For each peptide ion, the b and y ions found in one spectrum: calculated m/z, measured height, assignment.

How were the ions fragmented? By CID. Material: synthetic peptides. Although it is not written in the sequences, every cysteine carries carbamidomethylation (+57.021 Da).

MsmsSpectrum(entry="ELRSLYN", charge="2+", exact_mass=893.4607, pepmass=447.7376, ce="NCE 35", m_z=np.array([133.0608, 243.1339, 243.6372, 296.1241, 300.1792, 326.6743, 381.7109, 383.2163, 399.2350, 409.2082, 486.2671, 496.2402, 599.3511, 652.3413, 762.4145]), i=np.array([684, 53, 53, 684, 53, 26, 132, 53, 79, 316, 53, 79, 342, 184, 1000]), assignment=["y1", "b2", "b4++", "y2", "b5++", "y5++", "b6++", "y6++", "b3", "y3", "b4", "y4", "b5", "y5", "b6"])

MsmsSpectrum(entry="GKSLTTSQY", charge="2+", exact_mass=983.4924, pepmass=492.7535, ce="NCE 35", m_z=np.array([182.0812, 186.1237, 273.1557, 310.1397, 338.1872, 386.2398, 397.1718, 402.2165, 464.2427, 487.2875, 498.2195, 588.3351, 599.2672, 675.3672, 712.3512, 799.3832, 803.4258]), i=np.array([490, 170, 20, 200, 20, 600, 390, 100, 20, 30, 120, 420, 650, 190, 40, 280, 1000]), assignment=["y1", "b2", "b3", "y2", "b7++", "b4", "y3", "b8++", "y8++", "b5", "y4", "b6", "y5", "b7", "y6", "y7", "b8"])

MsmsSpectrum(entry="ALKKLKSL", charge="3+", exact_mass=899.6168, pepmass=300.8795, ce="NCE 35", m_z=np.array([132.1019, 157.1153, 185.1284, 219.1339, 221.1628, 230.6601, 277.7049, 294.7076, 341.7523, 347.2289, 358.7551, 385.2683, 415.2971, 441.3184, 460.3130]), i=np.array([40, 360, 120, 40, 40, 200, 40, 680, 440, 120, 1000, 240, 680, 80, 80]), assignment=["y1", "b3++", "b2", "y2", "b4++", "y4++", "b5++", "y5++", "b6++", "y3", "y6++", "b7++", "y7++", "b4", "y4"])

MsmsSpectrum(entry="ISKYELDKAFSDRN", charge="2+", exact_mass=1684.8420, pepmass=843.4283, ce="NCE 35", m_z=np.array([289.1619, 329.2183, 404.1888, 476.7278, 491.2209, 492.2816, 524.7873, 597.7911, 598.3215, 621.3243, 638.2892, 641.8375, 679.3228, 699.3510, 709.3264, 734.4083, 743.3702, 777.4016, 786.8863, 837.4213, 849.4352, 952.4483, 977.5302, 1048.5674, 1065.5323, 1194.5750, 1195.6357, 1282.6677, 1357.6383, 1397.6947]), i=np.array([186, 68, 34, 17, 220, 254, 34, 34, 34, 288, 424, 17, 254, 17, 644, 407, 576, 695, 1000, 441, 186, 458, 237, 288, 458, 390, 458, 34, 305, 288]), assignment=["y2", "b3", "y3", "y8++", "y4", "b4", "b9++", "y10++", "b10++", "b5", "y5", "b11++", "y11++", "b12++", "y6", "b6", "y12++", "b13++", "y13++", "y7", "b7", "y8", "b8", "b9", "y9", "y10", "b10", "b11", "y11", "b12"])

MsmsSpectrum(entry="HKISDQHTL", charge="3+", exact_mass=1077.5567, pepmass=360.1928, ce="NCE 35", m_z=np.array([132.1019, 233.1496, 291.1557, 350.6667, 423.7145, 466.2773, 474.2383, 498.2671]), i=np.array([143, 357, 286, 143, 1000, 71, 1000, 71]), assignment=["y1", "y2", "b5++", "y6++", "b7++", "b4", "b8++", "y4"])